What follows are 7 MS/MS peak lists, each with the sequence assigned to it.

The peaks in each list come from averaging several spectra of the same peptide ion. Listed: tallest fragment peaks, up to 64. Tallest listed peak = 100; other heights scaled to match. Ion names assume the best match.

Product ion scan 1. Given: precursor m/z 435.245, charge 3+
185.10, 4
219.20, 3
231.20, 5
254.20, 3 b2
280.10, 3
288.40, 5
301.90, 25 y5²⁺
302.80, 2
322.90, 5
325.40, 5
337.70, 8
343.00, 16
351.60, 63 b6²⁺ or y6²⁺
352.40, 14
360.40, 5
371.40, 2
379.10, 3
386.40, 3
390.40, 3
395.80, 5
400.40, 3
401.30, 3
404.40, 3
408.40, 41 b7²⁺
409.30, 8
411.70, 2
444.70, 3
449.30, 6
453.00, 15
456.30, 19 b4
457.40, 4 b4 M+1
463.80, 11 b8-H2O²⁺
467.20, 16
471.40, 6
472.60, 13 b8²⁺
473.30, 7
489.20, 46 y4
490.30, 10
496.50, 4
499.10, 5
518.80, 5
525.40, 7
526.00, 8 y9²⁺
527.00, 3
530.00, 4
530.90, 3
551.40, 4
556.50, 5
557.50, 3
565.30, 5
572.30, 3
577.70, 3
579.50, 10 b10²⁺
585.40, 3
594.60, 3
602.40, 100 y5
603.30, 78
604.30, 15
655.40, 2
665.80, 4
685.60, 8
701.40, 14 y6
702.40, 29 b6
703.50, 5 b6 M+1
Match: RPAMFVLENVK
How sure: high, 99%

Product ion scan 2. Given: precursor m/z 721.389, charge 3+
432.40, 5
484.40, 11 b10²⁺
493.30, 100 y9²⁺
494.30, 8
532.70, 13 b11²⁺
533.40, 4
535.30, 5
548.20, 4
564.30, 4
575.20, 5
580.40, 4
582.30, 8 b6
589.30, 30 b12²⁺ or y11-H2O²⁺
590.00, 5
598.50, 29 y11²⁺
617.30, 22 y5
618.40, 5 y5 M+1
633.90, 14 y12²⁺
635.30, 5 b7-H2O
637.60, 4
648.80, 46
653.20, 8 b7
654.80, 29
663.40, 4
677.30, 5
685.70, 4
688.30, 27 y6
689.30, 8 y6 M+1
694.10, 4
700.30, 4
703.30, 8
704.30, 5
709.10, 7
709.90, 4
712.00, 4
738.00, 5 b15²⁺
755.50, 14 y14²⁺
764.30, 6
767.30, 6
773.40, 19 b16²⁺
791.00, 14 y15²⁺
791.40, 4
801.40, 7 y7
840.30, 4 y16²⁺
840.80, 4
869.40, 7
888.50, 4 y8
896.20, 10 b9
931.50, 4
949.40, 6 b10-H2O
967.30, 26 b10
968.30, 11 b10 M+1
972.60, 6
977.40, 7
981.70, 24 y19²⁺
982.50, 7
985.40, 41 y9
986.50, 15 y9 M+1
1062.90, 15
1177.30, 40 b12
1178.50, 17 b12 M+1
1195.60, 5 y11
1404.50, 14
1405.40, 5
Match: SIPGQVADQAPLPSLAPMLEK
How sure: high, 99%

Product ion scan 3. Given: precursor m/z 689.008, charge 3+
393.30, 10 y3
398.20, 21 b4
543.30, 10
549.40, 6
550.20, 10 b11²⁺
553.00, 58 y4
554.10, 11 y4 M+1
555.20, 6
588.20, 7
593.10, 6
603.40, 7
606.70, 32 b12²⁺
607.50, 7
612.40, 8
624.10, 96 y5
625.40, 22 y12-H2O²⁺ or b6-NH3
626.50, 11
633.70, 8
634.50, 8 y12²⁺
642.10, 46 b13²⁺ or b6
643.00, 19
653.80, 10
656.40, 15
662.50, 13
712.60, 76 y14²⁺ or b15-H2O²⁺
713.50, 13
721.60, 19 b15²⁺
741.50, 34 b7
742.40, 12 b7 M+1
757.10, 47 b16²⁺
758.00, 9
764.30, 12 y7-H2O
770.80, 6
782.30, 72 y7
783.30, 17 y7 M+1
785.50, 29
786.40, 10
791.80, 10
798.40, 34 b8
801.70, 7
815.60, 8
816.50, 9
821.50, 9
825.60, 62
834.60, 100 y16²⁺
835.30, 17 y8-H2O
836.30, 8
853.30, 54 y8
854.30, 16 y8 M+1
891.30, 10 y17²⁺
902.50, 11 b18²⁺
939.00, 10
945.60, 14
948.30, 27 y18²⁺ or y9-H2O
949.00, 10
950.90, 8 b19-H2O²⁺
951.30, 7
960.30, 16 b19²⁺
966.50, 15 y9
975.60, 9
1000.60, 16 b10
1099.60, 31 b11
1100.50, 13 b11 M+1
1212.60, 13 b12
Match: VANLPFVGSDVLASAAC[Carbamidomethyl]MDK
How sure: high, 99%

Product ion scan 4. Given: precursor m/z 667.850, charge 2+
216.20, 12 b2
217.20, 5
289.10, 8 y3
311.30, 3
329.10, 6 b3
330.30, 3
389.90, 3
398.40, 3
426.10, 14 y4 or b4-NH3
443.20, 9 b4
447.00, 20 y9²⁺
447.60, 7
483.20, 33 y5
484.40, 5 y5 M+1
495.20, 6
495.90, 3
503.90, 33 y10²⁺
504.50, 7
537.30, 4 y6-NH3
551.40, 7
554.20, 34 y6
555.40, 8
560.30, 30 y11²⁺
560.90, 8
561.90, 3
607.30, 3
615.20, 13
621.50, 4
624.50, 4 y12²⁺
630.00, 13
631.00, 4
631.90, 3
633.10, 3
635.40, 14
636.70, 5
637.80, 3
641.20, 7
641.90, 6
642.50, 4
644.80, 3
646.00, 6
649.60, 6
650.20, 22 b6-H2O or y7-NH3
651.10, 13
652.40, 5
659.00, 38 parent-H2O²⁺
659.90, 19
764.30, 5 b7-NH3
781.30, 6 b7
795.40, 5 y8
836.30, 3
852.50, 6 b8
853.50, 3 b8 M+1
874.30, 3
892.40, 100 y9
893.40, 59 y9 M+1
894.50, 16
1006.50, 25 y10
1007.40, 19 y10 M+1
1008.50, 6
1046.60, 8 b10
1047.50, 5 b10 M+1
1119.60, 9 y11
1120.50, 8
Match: SQINPQLAGHGGR
How sure: high, 99%

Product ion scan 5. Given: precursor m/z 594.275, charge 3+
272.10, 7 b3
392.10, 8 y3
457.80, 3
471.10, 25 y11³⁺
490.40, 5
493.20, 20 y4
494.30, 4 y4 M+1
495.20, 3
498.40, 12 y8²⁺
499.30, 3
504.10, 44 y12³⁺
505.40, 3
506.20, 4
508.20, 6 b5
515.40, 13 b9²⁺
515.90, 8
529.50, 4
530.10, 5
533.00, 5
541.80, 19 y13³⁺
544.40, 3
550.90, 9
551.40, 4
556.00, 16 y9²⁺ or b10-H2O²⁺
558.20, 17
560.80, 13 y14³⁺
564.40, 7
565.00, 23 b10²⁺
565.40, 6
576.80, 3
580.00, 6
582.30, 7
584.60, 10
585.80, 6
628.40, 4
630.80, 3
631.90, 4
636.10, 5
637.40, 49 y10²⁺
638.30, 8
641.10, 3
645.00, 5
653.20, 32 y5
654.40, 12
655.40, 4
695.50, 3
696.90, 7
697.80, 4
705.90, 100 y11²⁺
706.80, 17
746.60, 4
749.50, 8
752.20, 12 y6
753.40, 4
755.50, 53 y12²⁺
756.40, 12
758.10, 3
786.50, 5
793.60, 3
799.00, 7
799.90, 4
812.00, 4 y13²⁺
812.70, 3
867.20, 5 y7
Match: TGIVHYDKDVC[Carbamidomethyl]TGC[Carbamidomethyl]R
How sure: high, 99%

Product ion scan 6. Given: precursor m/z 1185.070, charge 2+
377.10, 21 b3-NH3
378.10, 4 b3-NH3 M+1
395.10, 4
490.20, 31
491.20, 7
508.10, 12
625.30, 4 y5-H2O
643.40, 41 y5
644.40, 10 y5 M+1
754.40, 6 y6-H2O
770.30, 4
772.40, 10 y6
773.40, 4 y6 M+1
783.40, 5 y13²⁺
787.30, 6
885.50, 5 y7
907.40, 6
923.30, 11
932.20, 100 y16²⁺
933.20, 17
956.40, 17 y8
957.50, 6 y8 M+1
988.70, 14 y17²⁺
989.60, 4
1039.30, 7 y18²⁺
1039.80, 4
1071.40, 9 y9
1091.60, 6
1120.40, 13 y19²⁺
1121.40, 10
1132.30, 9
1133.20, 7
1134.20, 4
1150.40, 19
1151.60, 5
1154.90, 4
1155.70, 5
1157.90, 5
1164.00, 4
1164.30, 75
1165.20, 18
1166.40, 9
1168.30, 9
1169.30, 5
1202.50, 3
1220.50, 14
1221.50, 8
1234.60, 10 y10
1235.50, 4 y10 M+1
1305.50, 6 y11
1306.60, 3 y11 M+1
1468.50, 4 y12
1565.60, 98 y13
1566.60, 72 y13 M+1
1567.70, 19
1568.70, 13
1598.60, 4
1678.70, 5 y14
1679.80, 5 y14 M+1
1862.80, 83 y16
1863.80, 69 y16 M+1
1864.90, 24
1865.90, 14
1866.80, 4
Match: [Acetyl]-SYTLPSLPYAYDALEPHFDK
How sure: high, 99%

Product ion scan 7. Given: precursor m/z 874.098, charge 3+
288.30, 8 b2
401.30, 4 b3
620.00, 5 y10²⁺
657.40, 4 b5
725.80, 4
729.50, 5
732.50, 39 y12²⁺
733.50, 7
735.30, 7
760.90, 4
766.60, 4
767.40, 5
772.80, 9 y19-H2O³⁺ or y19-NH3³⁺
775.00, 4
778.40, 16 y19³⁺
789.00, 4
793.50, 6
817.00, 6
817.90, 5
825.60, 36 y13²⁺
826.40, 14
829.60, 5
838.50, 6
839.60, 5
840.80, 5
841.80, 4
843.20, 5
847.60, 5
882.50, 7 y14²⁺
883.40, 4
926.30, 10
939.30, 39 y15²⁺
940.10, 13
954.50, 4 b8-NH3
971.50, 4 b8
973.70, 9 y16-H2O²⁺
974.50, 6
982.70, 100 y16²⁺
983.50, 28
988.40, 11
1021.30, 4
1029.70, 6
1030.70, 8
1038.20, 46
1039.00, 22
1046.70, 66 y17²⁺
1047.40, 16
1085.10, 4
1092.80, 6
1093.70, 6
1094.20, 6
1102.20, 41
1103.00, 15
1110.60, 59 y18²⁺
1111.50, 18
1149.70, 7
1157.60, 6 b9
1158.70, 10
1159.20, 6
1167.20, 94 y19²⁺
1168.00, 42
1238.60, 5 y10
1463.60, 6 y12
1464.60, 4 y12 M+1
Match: TWLQQSLNWPQFVQSEEDTRK
How sure: fairly high, 90%

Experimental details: This sample is of Escherichia coli origin. MS/MS fragmentation: CID. Fragment tolerance: 0.5 m/z.